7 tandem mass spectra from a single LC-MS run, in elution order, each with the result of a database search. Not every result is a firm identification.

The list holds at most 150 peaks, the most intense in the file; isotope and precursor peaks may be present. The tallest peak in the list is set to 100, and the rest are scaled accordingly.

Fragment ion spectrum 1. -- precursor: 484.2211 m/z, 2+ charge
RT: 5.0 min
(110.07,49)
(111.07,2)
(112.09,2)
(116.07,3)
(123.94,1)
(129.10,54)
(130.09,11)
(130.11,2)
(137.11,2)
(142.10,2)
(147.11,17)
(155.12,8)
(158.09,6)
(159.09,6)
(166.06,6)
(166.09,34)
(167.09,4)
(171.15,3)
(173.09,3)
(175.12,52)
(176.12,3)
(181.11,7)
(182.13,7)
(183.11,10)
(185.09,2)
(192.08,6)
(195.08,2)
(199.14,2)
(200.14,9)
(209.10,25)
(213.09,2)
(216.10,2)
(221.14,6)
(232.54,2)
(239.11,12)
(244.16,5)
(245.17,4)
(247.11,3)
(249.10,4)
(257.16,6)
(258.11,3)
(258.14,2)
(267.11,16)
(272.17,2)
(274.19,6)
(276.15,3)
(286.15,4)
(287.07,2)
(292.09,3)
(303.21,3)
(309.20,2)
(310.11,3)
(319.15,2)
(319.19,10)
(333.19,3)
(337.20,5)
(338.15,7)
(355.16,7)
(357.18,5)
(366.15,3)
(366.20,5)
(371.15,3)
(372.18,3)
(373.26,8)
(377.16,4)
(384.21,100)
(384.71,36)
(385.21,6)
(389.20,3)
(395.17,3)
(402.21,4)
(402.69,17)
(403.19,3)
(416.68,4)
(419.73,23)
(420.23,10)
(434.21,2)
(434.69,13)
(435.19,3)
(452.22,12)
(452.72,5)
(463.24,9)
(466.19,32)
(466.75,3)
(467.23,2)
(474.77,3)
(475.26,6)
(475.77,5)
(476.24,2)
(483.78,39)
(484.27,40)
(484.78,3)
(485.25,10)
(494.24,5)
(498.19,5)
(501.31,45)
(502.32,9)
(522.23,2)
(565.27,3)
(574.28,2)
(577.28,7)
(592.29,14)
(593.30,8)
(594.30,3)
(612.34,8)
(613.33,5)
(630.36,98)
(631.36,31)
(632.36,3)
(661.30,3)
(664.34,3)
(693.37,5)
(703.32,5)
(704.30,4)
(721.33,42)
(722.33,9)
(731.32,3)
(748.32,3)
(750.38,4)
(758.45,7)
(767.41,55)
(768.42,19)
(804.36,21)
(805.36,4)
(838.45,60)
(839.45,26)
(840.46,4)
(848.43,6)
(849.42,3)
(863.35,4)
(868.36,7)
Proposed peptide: VM[Oxidation]EEC[Carbamidomethyl]KR
Conf.: 0.90
Alternatives: none close
Elemental formula: C37H66N12O14S2
Theoretical neutral mass: 966.4263 Da
Error: +1.4 ppm
Explained intensity: 18%
Protein's organism: Homo sapiens
Ions assigned: 175.12 -> y1+, 721.33 -> y5+, 804.36 -> y6-CH4SO+, 402.69 -> y6-CH4SO++, 592.29 -> y4+, 434.69 -> y6++, 452.22 -> p-CH4SO++, 183.11 -> b2-CH4SO+, 463.24 -> y3+, 722.33 -> y5+ 13C, 593.30 -> y4+ 13C, 868.36 -> y6+, 158.09 -> y1-NH3+, 703.32 -> y5-H2O+, 452.72 -> p-CH4SO++ 13C, 805.36 -> y6-CH4SO+ 13C, 704.30 -> y5-NH3+, 176.12 -> y1+ 13C, 435.19 -> y6++ 13C, 403.19 -> y6-CH4SO++ 13C, 594.30 -> y4+ 13C2, 303.21 -> y2+, 247.11 -> b2+, 112.09 -> immonium R-NH3, 574.28 -> y4-H2O+

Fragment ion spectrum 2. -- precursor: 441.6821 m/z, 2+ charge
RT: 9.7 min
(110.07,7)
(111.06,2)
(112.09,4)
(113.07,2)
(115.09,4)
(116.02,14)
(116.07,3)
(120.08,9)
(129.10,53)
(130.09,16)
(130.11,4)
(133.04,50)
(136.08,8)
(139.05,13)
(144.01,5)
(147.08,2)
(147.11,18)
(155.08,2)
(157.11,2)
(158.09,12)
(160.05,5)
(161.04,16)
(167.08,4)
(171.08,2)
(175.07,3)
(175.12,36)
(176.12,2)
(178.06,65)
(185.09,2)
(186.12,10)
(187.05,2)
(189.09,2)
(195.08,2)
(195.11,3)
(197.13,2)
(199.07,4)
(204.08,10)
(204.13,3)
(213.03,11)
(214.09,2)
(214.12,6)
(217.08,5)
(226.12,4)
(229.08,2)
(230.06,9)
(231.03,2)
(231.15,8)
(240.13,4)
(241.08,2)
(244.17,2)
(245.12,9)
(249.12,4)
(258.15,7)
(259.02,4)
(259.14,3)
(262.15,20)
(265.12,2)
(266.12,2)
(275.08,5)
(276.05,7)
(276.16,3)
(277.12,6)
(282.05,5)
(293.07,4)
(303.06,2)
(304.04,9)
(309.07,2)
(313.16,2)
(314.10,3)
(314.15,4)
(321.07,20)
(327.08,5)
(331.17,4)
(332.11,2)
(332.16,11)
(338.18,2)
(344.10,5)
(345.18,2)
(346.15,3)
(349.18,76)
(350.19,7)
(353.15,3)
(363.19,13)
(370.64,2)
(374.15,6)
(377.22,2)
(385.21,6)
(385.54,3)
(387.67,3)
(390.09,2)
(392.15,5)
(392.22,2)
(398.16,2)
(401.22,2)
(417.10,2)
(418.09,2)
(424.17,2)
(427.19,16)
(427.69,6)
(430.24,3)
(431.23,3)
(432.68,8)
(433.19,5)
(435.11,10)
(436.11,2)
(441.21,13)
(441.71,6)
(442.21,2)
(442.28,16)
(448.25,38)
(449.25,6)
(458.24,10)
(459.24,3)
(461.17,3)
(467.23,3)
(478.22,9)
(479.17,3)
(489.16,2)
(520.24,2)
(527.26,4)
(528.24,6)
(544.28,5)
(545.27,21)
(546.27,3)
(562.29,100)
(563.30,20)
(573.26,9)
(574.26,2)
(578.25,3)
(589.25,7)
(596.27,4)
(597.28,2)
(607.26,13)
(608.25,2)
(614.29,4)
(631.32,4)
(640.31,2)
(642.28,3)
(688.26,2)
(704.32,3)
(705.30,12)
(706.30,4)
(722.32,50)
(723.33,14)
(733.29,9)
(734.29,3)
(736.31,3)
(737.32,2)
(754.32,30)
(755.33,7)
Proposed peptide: C[Carbamidomethyl]C[Carbamidomethyl]NVSSR
Conf.: 0.99
Alternatives: none close
Elemental formula: C31H55N13O13S2
Theoretical neutral mass: 881.3484 Da
Error: +1.4 ppm
Explained intensity: 47%
Protein's organism: Homo sapiens
Ions assigned: 562.29 -> y5+, 349.18 -> y3+, 722.32 -> y6+, 133.04 -> a1+, 448.25 -> y4+, 175.12 -> y1+, 545.27 -> y5-NH3+, 563.30 -> y5+ 13C, 262.15 -> y2+, 321.07 -> b2+, 723.33 -> y6+ 13C, 158.09 -> y1-NH3+, 705.30 -> y6-NH3+, 332.16 -> y3-NH3+, 435.11 -> b3+, 186.12 -> internal NV-CO, 245.12 -> y2-NH3+, 432.68 -> p-H2O++, 350.19 -> y3+ 13C, 449.25 -> y4+ 13C, 214.12 -> internal NV, 374.15 -> internal C[Carbamidomethyl]NV, 275.08 -> internal C[Carbamidomethyl]N, 544.28 -> y5-H2O+, 293.07 -> a2+, 331.17 -> y3-H2O+, 706.30 -> y6-NH3+ 13C, 112.09 -> immonium R-NH3, 353.15 -> y6-NH3++, 431.23 -> y4-NH3+, 546.27 -> y5-NH3+ 13C, 704.32 -> y6-H2O+, 175.07 -> internal SS, 430.24 -> y4-H2O+, 176.12 -> y1+ 13C, 418.09 -> b3-NH3+, 157.11 -> y1-H2O+, 147.08 -> internal SS-CO, 417.10 -> b3-H2O+, 303.06 -> b2-H2O+
Probable second peptide in the scan: KFEDSEK (2+, m/z 441.71): 147.11 -> y1+, 276.16 -> y2+, 363.19 -> y3+, 478.22 -> y4+, 520.24 -> b4+, 607.26 -> y5+, 736.31 -> b6+, 754.32 -> y6+

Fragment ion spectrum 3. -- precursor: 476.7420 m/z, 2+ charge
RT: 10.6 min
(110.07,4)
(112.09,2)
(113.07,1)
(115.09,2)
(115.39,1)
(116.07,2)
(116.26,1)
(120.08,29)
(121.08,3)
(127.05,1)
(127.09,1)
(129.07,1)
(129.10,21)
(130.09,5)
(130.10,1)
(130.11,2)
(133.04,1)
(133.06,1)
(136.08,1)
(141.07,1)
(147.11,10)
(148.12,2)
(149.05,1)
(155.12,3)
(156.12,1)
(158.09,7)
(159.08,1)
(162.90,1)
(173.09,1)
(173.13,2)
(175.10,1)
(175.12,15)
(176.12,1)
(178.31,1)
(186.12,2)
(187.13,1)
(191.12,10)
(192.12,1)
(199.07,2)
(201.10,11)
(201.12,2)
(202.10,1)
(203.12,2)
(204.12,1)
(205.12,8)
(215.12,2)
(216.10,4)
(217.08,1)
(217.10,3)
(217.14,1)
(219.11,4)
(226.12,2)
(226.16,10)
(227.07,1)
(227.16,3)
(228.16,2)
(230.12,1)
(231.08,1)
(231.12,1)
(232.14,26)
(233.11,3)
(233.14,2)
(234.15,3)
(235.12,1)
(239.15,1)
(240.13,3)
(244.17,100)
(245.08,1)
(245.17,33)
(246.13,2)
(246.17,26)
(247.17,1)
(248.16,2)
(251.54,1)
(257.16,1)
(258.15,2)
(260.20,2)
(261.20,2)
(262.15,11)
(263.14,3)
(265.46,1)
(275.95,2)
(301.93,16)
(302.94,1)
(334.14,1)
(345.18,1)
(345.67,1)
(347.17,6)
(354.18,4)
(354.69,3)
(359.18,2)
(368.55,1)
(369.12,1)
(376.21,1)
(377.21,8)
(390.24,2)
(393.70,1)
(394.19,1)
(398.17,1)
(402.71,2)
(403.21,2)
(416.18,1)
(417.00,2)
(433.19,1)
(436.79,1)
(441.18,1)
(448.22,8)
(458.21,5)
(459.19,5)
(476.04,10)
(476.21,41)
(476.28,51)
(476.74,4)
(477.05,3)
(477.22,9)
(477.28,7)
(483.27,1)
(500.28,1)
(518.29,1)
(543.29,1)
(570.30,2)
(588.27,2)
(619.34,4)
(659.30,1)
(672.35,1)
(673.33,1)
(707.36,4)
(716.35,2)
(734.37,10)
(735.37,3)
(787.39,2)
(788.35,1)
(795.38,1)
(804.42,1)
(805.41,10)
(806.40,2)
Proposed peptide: FADTQKDK
Conf.: 0.99
Alternatives: none close
Elemental formula: C41H65N11O15
Theoretical neutral mass: 951.4662 Da
Error: +3.4 ppm
Explained intensity: 20%
Ions assigned: 120.08 -> immonium F, 129.10 -> y1-H2O+, 734.37 -> y6+, 147.11 -> y1+, 805.41 -> y7+, 191.12 -> a2+, 130.09 -> y1-NH3+, 619.34 -> y5+, 219.11 -> b2+, 476.74 -> p++, 735.37 -> y6+ 13C, 121.08 -> immonium F 13C, 806.40 -> y7+ 13C, 403.21 -> y7++, 390.24 -> y3+, 787.39 -> y7-H2O+, 359.18 -> y6-NH3++, 148.12 -> y1+ 13C, 716.35 -> y6-H2O+, 130.11 -> y1-H2O+ 13C, 788.35 -> b7-H2O+, 416.18 -> internal ADTQ, 500.28 -> y4-H2O+, 518.29 -> y4+, 334.14 -> b3+, 673.33 -> b6-H2O+, 192.12 -> a2+ 13C

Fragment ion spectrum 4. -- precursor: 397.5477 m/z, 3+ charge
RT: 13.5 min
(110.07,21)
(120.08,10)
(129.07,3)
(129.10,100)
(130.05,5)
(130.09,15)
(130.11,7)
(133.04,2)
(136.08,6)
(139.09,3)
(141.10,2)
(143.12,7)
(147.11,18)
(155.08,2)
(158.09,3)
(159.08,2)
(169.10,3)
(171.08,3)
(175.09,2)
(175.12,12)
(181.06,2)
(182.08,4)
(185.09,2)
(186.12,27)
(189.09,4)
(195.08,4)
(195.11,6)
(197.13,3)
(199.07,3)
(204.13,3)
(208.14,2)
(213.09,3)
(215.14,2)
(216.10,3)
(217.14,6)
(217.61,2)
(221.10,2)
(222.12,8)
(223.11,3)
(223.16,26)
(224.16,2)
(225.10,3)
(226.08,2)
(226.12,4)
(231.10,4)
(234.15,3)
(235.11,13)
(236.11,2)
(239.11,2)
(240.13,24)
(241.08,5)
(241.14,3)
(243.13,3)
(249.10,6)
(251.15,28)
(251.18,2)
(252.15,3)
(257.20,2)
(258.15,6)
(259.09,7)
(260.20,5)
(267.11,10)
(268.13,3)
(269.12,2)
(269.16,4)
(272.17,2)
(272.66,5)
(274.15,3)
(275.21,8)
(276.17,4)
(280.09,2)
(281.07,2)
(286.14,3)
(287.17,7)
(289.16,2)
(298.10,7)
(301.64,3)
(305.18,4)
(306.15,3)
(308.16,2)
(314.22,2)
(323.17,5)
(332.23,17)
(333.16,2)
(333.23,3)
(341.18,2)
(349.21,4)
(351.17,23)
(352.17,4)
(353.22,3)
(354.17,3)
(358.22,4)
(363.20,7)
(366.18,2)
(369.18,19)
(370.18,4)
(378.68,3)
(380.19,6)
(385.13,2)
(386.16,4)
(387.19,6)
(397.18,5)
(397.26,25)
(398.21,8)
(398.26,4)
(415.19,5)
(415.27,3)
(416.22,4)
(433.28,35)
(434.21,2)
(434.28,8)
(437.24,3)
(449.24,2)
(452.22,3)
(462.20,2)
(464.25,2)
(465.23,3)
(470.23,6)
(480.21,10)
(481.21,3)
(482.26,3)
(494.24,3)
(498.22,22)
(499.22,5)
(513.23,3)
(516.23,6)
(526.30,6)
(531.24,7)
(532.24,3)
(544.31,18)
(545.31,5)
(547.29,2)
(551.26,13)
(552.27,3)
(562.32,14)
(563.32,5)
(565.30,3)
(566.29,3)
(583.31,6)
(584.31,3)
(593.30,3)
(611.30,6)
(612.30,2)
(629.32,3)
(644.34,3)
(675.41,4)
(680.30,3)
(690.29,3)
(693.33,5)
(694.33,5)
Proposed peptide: EKEELETGKK
Conf.: 0.99
Alternatives: none close
Elemental formula: C50H87N13O20
Theoretical neutral mass: 1189.6190 Da
Error: +1.9 ppm
Explained intensity: 41%
Protein's organism: Homo sapiens
Ions assigned: 129.10 -> y1-H2O+, 433.28 -> y4+, 240.13 -> b2-H2O+, 498.22 -> b4-H2O+, 369.18 -> b3-H2O+, 147.11 -> y1+, 544.31 -> y5-H2O+, 332.23 -> y3+, 130.09 -> y1-NH3+, 562.32 -> y5+, 434.28 -> y4+ 13C, 275.21 -> y2+, 287.17 -> internal TGK, 130.11 -> y1-H2O+ 13C, 516.23 -> b4+, 387.19 -> b3+, 217.14 -> y4++, 258.15 -> b2+, 611.30 -> b5-H2O+, 563.32 -> y5+ 13C, 545.31 -> y5-H2O+ 13C, 272.66 -> y5-H2O++, 499.22 -> b4-H2O+ 13C, 269.16 -> internal TGK-H2O, 675.41 -> y6+, 416.22 -> internal ETGK, 241.14 -> b2-H2O+ 13C, 333.23 -> y3+ 13C, 415.27 -> y4-H2O+, 629.32 -> b5+, 185.09 -> b3-H2O++, 257.20 -> y2-H2O+, 208.14 -> y4-H2O++, 612.30 -> b5-H2O+ 13C, 314.22 -> y3-H2O+

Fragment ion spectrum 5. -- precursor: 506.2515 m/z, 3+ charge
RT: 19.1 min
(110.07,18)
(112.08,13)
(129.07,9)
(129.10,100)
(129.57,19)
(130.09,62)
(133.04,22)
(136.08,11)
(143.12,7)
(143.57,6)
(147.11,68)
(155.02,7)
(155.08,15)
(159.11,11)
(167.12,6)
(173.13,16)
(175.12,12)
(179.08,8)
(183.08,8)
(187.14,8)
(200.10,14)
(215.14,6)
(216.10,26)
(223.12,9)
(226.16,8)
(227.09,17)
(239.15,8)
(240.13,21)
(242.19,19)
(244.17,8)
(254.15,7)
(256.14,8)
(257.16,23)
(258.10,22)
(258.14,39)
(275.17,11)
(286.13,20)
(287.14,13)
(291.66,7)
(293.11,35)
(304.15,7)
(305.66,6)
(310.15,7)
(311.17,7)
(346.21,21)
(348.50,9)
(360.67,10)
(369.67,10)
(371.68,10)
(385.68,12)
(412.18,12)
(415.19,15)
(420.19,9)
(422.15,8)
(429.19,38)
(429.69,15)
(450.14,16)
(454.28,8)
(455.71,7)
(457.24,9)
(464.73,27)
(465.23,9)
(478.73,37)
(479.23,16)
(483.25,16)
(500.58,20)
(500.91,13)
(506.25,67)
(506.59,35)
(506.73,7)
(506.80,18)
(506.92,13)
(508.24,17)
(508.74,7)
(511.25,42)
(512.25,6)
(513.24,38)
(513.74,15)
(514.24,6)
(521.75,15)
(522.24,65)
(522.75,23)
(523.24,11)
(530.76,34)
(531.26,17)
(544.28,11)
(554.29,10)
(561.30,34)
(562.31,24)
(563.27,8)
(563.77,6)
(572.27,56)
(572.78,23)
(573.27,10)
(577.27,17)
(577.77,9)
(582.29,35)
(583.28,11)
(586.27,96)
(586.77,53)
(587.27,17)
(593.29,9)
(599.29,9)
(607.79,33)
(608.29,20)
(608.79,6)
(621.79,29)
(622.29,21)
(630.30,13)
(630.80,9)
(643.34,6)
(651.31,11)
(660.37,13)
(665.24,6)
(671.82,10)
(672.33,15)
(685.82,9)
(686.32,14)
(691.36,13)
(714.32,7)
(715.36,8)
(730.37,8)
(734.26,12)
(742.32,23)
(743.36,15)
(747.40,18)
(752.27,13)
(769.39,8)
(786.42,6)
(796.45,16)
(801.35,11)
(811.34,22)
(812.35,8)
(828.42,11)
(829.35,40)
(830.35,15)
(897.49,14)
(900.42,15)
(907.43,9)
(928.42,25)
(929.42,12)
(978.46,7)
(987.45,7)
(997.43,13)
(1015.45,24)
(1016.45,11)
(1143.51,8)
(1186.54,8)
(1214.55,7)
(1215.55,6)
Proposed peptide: not identified

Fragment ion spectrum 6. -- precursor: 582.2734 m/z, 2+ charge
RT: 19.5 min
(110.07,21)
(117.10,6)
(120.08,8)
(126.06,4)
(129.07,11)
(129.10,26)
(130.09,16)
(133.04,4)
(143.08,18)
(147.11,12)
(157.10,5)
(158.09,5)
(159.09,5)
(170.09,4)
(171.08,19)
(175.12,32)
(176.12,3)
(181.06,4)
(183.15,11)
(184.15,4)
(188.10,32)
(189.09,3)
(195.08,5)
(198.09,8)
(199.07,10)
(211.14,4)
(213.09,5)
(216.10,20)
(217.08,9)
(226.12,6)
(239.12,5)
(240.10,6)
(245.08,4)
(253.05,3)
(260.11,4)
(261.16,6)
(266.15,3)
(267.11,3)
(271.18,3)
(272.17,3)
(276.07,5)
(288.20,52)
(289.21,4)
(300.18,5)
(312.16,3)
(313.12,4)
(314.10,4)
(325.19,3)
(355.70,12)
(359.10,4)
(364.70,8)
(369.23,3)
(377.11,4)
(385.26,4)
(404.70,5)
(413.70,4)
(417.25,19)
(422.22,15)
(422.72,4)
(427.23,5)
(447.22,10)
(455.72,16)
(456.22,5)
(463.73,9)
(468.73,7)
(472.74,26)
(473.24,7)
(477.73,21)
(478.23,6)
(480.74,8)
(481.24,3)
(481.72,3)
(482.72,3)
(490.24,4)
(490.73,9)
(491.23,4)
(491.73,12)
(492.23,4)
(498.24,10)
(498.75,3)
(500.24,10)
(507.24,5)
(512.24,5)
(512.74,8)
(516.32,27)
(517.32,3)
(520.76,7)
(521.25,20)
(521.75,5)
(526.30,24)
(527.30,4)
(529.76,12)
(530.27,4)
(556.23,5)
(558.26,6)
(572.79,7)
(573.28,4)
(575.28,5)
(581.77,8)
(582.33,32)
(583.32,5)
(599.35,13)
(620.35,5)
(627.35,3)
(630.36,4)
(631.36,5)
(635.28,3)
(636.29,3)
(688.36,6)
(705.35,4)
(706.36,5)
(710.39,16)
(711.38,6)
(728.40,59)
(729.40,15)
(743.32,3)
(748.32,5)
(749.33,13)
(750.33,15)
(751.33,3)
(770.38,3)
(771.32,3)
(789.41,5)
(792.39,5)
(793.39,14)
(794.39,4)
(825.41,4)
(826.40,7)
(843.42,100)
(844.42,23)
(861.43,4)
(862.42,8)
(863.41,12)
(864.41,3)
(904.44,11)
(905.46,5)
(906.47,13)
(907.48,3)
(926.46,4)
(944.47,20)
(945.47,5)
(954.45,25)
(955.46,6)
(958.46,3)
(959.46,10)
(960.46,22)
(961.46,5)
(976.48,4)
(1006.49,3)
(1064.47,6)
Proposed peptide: VC[Carbamidomethyl]DTLQGENK
Conf.: 0.90
Alternatives: none close
Elemental formula: C46H78N14O19S
Theoretical neutral mass: 1162.5288 Da
Error: +2.9 ppm
Explained intensity: 8%
Protein's organism: Homo sapiens
Ions assigned: 129.10 -> y1-H2O+, 130.09 -> y1-NH3+, 147.11 -> y1+, 904.44 -> y8+, 447.22 -> y4+, 688.36 -> y6+, 1064.47 -> y9+, 558.26 -> y5-NH3+, 261.16 -> y2+, 789.41 -> y7+, 575.28 -> y5+, 133.04 -> immonium C(cam), 260.11 -> b2+

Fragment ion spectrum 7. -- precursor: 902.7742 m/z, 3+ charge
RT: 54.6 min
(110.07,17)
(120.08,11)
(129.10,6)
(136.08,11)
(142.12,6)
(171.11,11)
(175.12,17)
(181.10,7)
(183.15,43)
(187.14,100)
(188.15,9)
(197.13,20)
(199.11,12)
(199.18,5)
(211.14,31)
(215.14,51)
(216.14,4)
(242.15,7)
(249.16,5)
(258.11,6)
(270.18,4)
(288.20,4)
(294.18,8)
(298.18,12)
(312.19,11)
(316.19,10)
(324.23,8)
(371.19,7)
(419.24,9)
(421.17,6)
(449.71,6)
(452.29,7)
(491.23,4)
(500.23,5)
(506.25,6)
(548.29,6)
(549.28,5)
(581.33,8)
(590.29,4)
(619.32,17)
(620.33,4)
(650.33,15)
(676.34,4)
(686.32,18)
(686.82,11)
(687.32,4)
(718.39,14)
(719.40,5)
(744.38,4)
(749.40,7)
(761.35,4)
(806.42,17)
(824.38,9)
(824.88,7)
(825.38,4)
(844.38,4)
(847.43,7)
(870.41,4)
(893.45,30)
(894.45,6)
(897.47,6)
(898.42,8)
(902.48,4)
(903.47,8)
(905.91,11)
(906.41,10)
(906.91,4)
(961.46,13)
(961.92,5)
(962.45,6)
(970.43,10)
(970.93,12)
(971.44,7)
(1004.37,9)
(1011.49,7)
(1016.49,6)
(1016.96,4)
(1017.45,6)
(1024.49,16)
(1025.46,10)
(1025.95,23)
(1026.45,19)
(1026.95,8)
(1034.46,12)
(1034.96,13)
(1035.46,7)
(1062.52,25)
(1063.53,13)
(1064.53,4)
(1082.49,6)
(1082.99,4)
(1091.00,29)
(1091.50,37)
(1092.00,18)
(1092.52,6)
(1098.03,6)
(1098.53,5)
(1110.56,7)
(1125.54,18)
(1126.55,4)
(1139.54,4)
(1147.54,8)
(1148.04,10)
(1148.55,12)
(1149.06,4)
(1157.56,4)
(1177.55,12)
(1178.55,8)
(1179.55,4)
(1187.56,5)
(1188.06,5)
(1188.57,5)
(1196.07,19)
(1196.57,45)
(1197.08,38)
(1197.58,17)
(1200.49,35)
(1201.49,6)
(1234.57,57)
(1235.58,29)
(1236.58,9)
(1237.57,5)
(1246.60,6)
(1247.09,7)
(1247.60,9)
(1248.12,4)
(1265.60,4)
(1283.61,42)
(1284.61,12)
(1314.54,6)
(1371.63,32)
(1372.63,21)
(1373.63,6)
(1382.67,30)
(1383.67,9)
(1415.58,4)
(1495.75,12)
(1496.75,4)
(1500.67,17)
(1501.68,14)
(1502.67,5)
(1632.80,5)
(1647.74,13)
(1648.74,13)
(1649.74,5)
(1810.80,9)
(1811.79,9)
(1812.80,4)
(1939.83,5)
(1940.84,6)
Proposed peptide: TLTPIIQEYFEHGDTNEVAEMLR
Conf.: 0.99
Alternatives: none close
Elemental formula: C119H184N30O40S
Theoretical neutral mass: 2705.3007 Da
Error: +0.0 ppm
Explained intensity: 72%
Protein's organism: Homo sapiens
Ions assigned: 187.14 -> a2+, 1234.57 -> y11+, 215.14 -> b2+, 1196.57 -> y20++ 13C, 183.15 -> internal PI-CO, 1197.08 -> y20++ 13C2, 1091.50 -> y18++ 13C, 1371.63 -> y12+, 211.14 -> internal PI, 1235.58 -> y11+ 13C, 1091.00 -> y18++, 1062.52 -> y9+, 1025.95 -> y17-NH3++, 1372.63 -> y12+ 13C, 197.13 -> b2-H2O+, 1026.45 -> y17-NH3++ 13C, 1196.07 -> y20++, 1092.00 -> y18++ 13C2, 686.32 -> y12++, 175.12 -> y1+, 1500.67 -> y13+, 110.07 -> immonium H, 619.32 -> y5+, 1197.58 -> y20++ 13C3, 718.39 -> y6+, 1501.68 -> y13+ 13C, 1648.74 -> y14+ 13C, 1647.74 -> y14+, 1063.53 -> y9+ 13C, 1034.96 -> y17++ 13C, 1177.55 -> y10+, 970.93 -> y16++ 13C, 298.18 -> b3-H2O+, 1148.55 -> y19++ 13C2, 199.11 -> internal TP, 1034.46 -> y17++, 171.11 -> internal VA, 136.08 -> immonium Y, 312.19 -> internal LTP, 686.82 -> y12++ 13C, 905.91 -> y15++, 120.08 -> immonium F, 906.41 -> y15++ 13C, 1148.04 -> y19++ 13C, 970.43 -> y16++, 316.19 -> b3+, 1236.58 -> y11+ 13C2, 419.24 -> y3+, 188.15 -> a2+ 13C, 1811.79 -> y15+ 13C, 824.38 -> y14++, 1810.80 -> y15+, 294.18 -> internal LTP-H2O, 1178.55 -> y10+ 13C, 324.23 -> internal PII, 581.33 -> internal PIIQE, 1026.95 -> y17-NH3++ 13C2, 1147.54 -> y19++, 1035.46 -> y17++ 13C2, 371.19 -> internal IQE, 242.15 -> internal IQ, 452.29 -> internal PIIQ, 824.88 -> y14++ 13C, 971.44 -> y16++ 13C2, 181.10 -> internal TP-H2O, 847.43 -> y7+, 1373.63 -> y12+ 13C2, 1940.84 -> y16+ 13C, 258.11 -> internal QE, 1082.49 -> y18-NH3++, 421.17 -> internal QEY, 548.29 -> y4+, 1246.60 -> y21++, 1187.56 -> y20-NH3++, 1188.57 -> y20-NH3++ 13C2, 1502.67 -> y13+ 13C2, 719.40 -> y6+ 13C, 961.92 -> y16-NH3++, 1237.57 -> y11+ 13C3, 1188.06 -> y20-NH3++ 13C, 1649.74 -> y14+ 13C2, 1939.83 -> y16+, 288.20 -> y2+, 216.14 -> b2+ 13C, 620.33 -> y5+ 13C, 1064.53 -> y9+ 13C2, 906.91 -> y15++ 13C2, 687.32 -> y12++ 13C2, 1082.99 -> y18-NH3++ 13C, 1149.06 -> y19++ 13C3, 1812.80 -> y15+ 13C2, 1179.55 -> y10+ 13C2, 825.38 -> y14++ 13C2

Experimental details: The sample under study is from Homo sapiens. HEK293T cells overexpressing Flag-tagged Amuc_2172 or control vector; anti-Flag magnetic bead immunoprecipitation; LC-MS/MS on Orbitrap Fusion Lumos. The sample: strain: HEK293T; material: cells; genotype: overexpression of Flag-tagged Amuc_2172; treatment: bait: Flag-Amuc_2172; extract: anti-Flag immunoprecipitation. The peptides come from proteins digested with trypsin. The measurements used Orbitrap Fusion Lumos as the mass spectrometer and HCD for fragmentation.